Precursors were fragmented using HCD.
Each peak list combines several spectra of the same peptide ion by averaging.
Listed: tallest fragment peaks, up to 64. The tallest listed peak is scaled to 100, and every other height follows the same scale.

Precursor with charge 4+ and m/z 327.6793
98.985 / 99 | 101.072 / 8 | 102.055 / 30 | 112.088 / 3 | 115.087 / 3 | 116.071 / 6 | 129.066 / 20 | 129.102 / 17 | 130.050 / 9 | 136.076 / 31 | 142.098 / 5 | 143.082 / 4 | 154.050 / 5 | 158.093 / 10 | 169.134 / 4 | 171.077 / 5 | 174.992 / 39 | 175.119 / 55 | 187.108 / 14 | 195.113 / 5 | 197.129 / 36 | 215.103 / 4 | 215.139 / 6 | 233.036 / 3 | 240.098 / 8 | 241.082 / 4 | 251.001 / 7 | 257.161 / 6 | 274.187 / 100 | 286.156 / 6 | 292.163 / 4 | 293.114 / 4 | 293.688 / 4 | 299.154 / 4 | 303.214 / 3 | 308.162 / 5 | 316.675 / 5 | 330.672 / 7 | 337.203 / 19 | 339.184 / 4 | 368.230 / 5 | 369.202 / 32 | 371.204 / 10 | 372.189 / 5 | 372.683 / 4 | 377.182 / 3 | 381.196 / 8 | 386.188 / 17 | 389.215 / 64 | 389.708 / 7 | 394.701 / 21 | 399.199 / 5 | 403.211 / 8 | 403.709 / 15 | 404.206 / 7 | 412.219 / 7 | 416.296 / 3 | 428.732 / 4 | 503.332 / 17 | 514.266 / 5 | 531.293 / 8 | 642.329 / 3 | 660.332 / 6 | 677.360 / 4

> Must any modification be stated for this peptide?
None to report.

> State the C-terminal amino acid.
Arginine (R)

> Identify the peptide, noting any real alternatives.
KKYEQEIDVR
Match confidence: very high
Not ruled out: none close

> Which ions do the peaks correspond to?
274.187: y2
389.215: y3
175.119: y1
136.076: imm Y
102.055: imm E
394.701: b6-18^2
129.102: b2^2
403.709: b6^2
187.108: int DV-28
371.204: y3-18
158.093: y1-17
531.293: b4-18
101.072: imm Q
330.672: b5-17^2
404.206: b6^2+i
660.332: b5-17
257.161: y2-17
195.113: y3^2
372.189: y3-17
292.163: int KY
293.114: int YE
215.103: int DV
677.360: b5
339.184: b5^2
112.088: imm R-17

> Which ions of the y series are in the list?
y1, y2 and y3.

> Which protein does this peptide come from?
Transcription termination/antitermination protein NusA (nusA, P0AFF6), residues 37 to 46.